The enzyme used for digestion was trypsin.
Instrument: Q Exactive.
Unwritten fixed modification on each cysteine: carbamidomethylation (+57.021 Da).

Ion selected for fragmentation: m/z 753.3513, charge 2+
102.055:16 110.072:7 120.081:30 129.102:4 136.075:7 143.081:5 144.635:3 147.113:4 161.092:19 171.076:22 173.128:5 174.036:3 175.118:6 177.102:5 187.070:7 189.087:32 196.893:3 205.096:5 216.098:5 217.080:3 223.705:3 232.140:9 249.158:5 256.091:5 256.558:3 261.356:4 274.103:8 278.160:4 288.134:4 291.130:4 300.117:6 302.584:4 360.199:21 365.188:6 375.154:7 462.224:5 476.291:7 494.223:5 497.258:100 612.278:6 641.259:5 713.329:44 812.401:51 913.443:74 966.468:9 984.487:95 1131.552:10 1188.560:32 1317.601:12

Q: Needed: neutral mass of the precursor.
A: That works out to 1504.688 Da: (m/z − 1.00728) × 2.

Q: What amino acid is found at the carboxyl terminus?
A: Arginine, written R.

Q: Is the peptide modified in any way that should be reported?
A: No modifications to list.

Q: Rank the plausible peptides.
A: TSEGFATVTDHQGR, 0.99

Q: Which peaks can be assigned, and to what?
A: 102.055 immonium E; 110.072 immonium H; 120.081 immonium F; 161.092 a2; 171.076 b2-H2O; 175.118 y1; 177.102 internal GF-CO; 187.070 internal EG; 189.087 b2; 205.096 internal GF; 217.080 internal SE; 232.140 y2; 256.091 internal SEG-H2O; 274.103 internal SEG; 300.117 b3-H2O; 360.199 y3; 375.154 b4; 497.258 y4; 612.278 y5; 713.329 y6; 812.401 y7; 913.443 y8; 966.468 y9-H2O; 984.487 y9; 1131.552 y10; 1188.560 y11; 1317.601 y12

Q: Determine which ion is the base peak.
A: Identity of m/z 497.258: y4 - the last 4 residues (HQGR), charge 1+.

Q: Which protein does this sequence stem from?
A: Fe/B12 periplasmic-binding domain-containing protein (HMPREF9195_00869, A0AA87TGX8, Treponema medium), residues 30 to 43.

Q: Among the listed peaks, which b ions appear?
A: b2 and b4.